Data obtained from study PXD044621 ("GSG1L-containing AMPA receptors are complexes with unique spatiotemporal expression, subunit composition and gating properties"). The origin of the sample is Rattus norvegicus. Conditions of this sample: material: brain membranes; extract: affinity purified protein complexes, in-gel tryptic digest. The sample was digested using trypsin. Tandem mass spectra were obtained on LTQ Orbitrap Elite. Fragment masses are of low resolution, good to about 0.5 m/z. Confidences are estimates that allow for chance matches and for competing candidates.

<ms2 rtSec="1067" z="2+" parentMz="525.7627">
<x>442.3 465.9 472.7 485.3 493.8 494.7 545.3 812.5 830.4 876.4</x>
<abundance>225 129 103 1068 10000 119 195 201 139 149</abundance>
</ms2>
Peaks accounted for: {"b4": 545.3}
Proposed sequence: RMQEM(ox)IAR, leaning; RM(ox)QEMIAR, doubtful
The site of the modification is ambiguous.
Taxon: Rattus norvegicus